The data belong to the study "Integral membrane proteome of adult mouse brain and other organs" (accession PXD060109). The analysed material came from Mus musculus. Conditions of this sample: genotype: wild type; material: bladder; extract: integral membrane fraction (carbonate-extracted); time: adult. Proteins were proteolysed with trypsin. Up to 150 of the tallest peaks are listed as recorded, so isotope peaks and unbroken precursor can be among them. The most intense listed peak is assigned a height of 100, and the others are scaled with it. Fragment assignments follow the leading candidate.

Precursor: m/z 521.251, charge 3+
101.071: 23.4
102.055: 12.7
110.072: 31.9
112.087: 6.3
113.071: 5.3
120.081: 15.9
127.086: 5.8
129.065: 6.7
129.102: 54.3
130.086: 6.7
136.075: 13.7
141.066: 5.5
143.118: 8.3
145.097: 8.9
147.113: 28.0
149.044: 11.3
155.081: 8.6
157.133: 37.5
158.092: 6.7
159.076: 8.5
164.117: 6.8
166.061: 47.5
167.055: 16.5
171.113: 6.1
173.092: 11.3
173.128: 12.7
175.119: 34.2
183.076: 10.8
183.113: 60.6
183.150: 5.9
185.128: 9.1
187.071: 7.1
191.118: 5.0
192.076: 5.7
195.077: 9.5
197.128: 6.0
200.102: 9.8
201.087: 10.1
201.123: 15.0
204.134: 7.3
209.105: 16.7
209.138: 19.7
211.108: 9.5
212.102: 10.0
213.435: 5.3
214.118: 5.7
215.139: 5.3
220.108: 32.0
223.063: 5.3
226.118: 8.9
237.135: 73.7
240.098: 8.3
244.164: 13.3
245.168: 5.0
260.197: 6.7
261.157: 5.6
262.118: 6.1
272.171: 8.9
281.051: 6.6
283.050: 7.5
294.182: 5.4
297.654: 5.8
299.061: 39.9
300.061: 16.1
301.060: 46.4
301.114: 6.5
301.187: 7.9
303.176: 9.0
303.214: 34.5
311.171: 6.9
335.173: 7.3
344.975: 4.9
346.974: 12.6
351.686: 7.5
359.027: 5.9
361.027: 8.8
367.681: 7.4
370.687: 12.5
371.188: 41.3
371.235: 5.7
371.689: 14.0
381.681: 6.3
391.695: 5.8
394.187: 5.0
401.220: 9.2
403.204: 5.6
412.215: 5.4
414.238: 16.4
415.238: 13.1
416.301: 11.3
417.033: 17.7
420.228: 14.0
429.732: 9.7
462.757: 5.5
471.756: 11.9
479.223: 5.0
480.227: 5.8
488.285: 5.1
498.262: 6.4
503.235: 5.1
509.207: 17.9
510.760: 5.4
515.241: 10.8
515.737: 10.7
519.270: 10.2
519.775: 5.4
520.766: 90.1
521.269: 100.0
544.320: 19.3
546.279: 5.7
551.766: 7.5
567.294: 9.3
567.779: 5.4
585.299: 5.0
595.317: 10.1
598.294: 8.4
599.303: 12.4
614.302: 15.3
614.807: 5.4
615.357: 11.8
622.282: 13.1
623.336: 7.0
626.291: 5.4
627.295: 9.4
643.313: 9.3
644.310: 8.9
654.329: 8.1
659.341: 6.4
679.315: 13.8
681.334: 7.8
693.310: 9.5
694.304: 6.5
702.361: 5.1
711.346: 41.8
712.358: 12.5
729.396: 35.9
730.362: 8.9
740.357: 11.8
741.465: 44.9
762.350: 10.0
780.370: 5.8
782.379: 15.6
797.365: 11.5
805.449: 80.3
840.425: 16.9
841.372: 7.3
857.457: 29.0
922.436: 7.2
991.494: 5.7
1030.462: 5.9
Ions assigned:
ion	m/z
y1+ +K	147.113
y2+ +R	303.214
y3+ +L	416.301
y4+ +C(triox)	567.294
y5+ +S	654.329
y6+ +G	711.346
y7+ +A	782.379
y7++	391.695
b2+ +AH	209.105
b4+ +GQ	394.187
b5+ +D	509.207
b6+ +L	622.282
b7+ +G	679.315
b8+ +T	780.370
y1-H2O+	129.102
y1-NH3+	130.086
y9-H2O+	922.436
b8-H2O+	762.350
b8-H2O++	381.681
parent-H2O+++	515.241
imm(Q)	101.071
imm(H)	110.072
imm(R-NH3)	112.087
Proposed sequence: AHGQDLGTAGSC(triox)LRK - highly likely, 90%
Modified residues: trioxidation on C12
Formula: C61H104N22O24S
From protein: Collagen alpha-1(IV) chain (Col4a1, P02463)
Position in protein: 1482-1496
Protein's organism: Mus musculus
Order taken from the database: A1-H2, G3-Q4